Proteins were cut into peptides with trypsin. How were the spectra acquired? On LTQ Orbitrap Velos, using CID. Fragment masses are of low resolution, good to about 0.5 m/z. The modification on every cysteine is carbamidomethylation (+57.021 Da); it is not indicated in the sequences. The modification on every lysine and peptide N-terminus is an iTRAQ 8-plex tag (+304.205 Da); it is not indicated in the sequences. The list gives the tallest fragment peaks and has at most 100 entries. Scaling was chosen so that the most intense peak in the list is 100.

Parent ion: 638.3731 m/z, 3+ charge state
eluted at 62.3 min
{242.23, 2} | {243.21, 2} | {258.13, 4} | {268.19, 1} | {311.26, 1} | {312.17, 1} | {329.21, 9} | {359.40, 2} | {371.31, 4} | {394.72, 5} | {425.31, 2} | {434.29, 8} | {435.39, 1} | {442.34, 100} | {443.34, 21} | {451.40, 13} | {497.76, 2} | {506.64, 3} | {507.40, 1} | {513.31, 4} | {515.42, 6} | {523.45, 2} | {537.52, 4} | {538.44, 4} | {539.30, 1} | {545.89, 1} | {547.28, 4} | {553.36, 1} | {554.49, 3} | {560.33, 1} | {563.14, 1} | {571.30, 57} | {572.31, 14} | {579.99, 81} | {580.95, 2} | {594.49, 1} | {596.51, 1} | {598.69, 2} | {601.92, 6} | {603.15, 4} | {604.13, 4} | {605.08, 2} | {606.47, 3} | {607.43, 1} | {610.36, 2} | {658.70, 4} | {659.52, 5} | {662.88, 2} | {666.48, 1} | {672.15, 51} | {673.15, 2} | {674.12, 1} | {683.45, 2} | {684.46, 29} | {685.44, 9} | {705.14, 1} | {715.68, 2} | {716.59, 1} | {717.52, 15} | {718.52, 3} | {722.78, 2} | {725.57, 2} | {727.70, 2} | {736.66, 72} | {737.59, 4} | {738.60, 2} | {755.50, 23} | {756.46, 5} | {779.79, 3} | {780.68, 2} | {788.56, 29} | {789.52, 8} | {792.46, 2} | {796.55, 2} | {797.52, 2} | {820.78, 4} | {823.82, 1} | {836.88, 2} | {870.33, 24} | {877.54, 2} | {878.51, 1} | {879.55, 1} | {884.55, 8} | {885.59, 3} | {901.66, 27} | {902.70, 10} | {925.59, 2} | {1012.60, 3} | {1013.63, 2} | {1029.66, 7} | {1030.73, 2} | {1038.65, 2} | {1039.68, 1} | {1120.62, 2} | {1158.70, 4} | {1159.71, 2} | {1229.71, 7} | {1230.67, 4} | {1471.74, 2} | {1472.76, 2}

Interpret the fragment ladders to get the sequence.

Precursor record: m/z 638.3731 | charge 3+ | neutral mass 1912.097 Da.

Stepping through the y ions from the C-terminus, beginning from water plus a proton (19.018):
y 442.34: +423.32 = a gap, not read here
y 571.30: +128.96 = E
y 684.46: +113.16 = L/I
y 755.50: +71.04 = A
y 884.55: +129.05 = E
y 1012.60: +128.05 = Q
MH+ minus the last y ion: 900.50 = a gap, not read here

Series: b; read from: N-terminus; start: a proton (1.007):
b1 434.29: +433.28 = E with the terminal +304.21
b2 547.28: +112.99 = L/I
b4 717.52: +170.24 = a gap (could be A + V, or G + L/I, in either order)
b5 788.56: +71.04 = A
b6 901.66: +113.10 = L/I
b7 1029.66: +128.00 = Q
b8 1158.70: +129.04 = E
b9 1229.71: +71.01 = A
b11 1471.74: +242.03 = a gap (could be E + L/I, or N + Q, in either order)
From the final b ion to the whole peptide (MH+ minus water): 423.35 = a gap, not read here

Sequence with mass gaps: EL<gap 170.24>ALQEALE<gap 423.32>. Each L may be isoleucine.

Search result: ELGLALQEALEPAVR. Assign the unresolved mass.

Gap 170.24 -> GL (170.106)
Gap 423.32 -> PAVR (423.259)
Total: 1912.094 Da calculated, 1912.097 Da from the precursor.

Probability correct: 99%
Explained peaks:
* 425.31 = y4-NH3
* 434.29 = b1
* 435.39 = b1+i
* 442.34 = y4
* 443.34 = y4+i
* 451.40 = b6(2+)
* 515.42 = b7(2+)
* 547.28 = b2
* 571.30 = y5
* 572.31 = y5+i
* 579.99 = b8(2+)
* 606.47 = b9-H2O(2+)
* 672.15 = b10(2+)
* 684.46 = y6
* 685.44 = y6+i
* 717.52 = b4
* 718.52 = b4+i
* 736.66 = b11(2+)
* 755.50 = y7
* 756.46 = y7+i
* 788.56 = b5
* 789.52 = b5+i
* 870.33 = b14(2+)
* 884.55 = y8
* 885.59 = y8+i
* 901.66 = b6
* 902.70 = b6+i
* 1012.60 = y9
* 1013.63 = y9+i
* 1029.66 = b7
* 1030.73 = b7+i
* 1158.70 = b8
* 1159.71 = b8+i
* 1229.71 = b9
* 1230.67 = b9+i
* 1471.74 = b11
* 1472.76 = b11+i